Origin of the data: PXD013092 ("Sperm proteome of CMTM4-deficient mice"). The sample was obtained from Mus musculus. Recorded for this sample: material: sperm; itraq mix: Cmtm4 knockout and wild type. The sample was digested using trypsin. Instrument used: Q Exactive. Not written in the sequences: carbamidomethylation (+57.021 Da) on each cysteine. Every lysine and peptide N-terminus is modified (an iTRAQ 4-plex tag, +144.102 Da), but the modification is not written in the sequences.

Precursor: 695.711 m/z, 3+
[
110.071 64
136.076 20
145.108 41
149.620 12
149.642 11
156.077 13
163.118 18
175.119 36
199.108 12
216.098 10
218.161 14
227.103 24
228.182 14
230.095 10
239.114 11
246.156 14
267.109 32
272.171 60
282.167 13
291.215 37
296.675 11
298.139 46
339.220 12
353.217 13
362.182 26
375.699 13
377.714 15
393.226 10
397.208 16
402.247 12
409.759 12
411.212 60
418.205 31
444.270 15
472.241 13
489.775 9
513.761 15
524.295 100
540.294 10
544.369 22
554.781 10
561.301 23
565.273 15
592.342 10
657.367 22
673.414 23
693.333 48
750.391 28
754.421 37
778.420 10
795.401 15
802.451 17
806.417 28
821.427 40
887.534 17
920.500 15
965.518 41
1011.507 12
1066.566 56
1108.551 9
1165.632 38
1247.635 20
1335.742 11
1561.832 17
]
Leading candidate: HEIPEAVVTYEEKPR (prob. 0.99)
Mods: only the fixed ones; Backbone bonds with an ion: 13 of 14; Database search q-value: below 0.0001; Protein: Dynein axonemal heavy chain 17 (Dnah17, Q69Z23); Residues: 1663-1677; Organism: Mus musculus; Order not shown by the fragments: P4-E5
Ion assignments: immonium H at 110.071, immonium Y at 136.076, tag ion at 145.108, y1 at 175.119, PE-CO internal at 199.108, PE internal at 227.103, y2 at 272.171, b1 at 282.167, PEA internal at 298.139, b5 2+ at 375.699, PEAV internal at 397.208, EK internal at 402.247, b2 at 411.212, b3 at 524.295, y3 at 544.369, y4 at 673.414, b5 at 750.391, y5 at 802.451, b6 at 821.427, b7 at 920.500, y6 at 965.518, y7 at 1066.566, y8 at 1165.632, y10 at 1335.742, y12 at 1561.832